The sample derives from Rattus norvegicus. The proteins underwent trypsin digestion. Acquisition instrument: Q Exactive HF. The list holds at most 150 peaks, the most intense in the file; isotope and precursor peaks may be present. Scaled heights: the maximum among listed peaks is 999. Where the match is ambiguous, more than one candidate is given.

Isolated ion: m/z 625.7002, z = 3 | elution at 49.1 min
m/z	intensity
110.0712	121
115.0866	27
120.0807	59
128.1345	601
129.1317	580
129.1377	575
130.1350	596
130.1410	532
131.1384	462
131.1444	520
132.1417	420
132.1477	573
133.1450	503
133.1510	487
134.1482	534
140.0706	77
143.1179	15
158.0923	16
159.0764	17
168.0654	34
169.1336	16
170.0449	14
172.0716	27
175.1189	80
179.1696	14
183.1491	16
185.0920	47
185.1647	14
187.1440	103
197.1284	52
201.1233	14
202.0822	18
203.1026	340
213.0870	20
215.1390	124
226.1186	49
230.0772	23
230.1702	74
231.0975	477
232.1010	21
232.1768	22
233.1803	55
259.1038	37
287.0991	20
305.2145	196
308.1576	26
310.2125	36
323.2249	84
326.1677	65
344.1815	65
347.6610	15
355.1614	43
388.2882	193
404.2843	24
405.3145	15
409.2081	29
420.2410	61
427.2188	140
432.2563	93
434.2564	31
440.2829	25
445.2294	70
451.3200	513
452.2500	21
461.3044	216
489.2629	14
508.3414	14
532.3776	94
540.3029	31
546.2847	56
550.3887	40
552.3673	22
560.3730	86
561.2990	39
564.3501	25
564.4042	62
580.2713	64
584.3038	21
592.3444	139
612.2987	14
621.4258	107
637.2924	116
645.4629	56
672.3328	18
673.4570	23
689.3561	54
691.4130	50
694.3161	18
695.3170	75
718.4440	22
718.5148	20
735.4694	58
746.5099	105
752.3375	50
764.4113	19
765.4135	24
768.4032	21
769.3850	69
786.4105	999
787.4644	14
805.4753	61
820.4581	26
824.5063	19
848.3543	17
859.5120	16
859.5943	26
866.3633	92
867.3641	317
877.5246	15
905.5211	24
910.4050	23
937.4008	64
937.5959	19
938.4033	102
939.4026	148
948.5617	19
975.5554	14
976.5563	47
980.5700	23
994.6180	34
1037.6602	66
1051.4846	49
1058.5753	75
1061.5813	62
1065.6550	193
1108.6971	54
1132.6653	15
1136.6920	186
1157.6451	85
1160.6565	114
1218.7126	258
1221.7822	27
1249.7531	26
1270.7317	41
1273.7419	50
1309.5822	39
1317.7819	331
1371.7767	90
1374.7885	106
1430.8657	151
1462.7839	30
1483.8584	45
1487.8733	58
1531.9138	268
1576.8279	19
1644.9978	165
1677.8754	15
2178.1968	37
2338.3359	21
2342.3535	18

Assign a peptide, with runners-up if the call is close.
{"TEITIVK(tmtpro)PQESGLR": "high, 99%"}

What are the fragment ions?
175.1189 is y1 | 432.2563 is y4 | 561.2990 is y5 | 689.3561 is y6 | 786.4105 is y7 | 1218.7126 is y8 | 1317.7819 is y9 | 1430.8657 is y10 | 1531.9138 is y11 | 1644.9978 is y12 | 231.0975 is b2 | 344.1815 is b3 | 445.2294 is b4 | 158.0923 is y1-NH3 | 672.3328 is y6-NH3 | 768.4032 is y7-H2O | 769.3850 is y7-NH3 | 213.0870 is b2-H2O | 326.1677 is b3-H2O | 427.2188 is b4-H2O | 540.3029 is b5-H2O | 203.1026 is a2 | 355.1614 is internal PQE | 612.2987 is internal PQESGL | 645.4629 is internal IVK(tmtpro) | 746.5099 is internal TIVK(tmtpro) | 787.4644 is internal K(tmtpro)PQE | 305.2145 is intact tag | 128.1345 is reporter | 129.1317 is reporter | 129.1377 is reporter | 130.1350 is reporter | 130.1410 is reporter | 131.1384 is reporter | 131.1444 is reporter | 132.1417 is reporter | 132.1477 is reporter | 133.1450 is reporter | 133.1510 is reporter | 134.1482 is reporter | 232.1010 is b2 iso1

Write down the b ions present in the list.
b2, b3 and b4.

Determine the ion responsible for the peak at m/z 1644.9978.
That peak, m/z 1644.9978, is y12: the last 12 residues (ITIVKPQESGLR), charge 1+.

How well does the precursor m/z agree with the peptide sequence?
The theoretical m/z is 625.7005, which gives an error of -0.5 ppm.